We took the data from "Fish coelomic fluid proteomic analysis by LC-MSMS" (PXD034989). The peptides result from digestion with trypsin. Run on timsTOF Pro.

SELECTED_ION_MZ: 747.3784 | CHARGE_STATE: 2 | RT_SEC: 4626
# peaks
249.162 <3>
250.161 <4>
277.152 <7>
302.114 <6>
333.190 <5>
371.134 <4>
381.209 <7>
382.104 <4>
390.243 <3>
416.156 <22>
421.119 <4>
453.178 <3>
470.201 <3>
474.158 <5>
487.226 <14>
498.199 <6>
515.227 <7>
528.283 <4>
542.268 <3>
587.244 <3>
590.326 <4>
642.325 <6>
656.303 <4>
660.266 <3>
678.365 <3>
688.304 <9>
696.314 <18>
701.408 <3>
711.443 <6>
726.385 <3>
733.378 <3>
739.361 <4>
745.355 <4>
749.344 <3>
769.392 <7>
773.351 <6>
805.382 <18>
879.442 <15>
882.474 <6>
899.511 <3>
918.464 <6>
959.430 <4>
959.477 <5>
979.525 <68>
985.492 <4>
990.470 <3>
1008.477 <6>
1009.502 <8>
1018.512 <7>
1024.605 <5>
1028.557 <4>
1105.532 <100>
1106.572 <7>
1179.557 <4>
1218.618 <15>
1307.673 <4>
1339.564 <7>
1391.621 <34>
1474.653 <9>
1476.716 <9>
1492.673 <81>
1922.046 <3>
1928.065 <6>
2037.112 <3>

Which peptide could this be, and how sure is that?
#1 WDNVPILNMYTK, 99%

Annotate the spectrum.
979.525 (y8); 416.156 (b3); 487.226 (a4); 769.392 (y6); 515.227 (b4); 498.199 (b4-NH3); 302.114 (b2); 882.474 (y7); 656.303 (y5); 1307.673 (y11); 542.268 (y4)
Another precursor seems to contribute: YIIPEMASSGIWK (2+), giving 333.190 (y2); 590.326 (y5); 879.442 (y8); 1008.477 (y9); 1105.532 (y10); 1218.618 (y11)